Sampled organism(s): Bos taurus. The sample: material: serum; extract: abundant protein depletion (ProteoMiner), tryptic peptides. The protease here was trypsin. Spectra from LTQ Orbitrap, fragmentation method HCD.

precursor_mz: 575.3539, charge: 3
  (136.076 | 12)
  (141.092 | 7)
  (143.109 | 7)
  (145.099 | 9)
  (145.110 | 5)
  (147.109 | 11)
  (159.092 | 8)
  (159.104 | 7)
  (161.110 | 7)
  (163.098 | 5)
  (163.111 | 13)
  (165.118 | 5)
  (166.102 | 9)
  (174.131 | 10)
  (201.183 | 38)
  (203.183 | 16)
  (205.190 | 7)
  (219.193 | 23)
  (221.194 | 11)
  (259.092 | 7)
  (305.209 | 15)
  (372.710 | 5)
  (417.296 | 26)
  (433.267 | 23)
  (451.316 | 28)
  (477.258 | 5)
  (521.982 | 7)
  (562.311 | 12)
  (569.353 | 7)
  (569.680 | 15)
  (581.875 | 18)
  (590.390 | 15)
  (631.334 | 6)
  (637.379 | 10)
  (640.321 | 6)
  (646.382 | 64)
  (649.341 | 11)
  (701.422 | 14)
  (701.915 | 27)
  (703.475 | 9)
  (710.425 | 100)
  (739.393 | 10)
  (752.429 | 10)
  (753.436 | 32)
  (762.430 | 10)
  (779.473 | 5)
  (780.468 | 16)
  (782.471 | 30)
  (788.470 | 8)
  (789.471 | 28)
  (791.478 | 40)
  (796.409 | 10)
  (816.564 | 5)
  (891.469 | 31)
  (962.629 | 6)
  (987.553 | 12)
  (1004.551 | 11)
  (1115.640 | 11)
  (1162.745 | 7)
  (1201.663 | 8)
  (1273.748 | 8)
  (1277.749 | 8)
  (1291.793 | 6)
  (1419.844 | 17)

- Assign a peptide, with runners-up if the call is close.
  * [iTRAQ8plex]-QESLELIRK[iTRAQ8plex]	0.99

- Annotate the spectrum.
  whole tag 305.209, y4++ 417.296, b1 433.267, y1 451.316, b2 562.311, precursor-H2O+++ 569.353, precursor-NH3+++ 569.680, y7++ 581.875, y2-NH3 590.390, b3-H2O 631.334, b8++ 637.379, b3 649.341, y3-NH3 703.475, b4 762.430, y4-NH3 816.564, b5 891.469, y5 962.629, b6 1004.551, y7 1162.745, b8 1273.748, y8 1291.793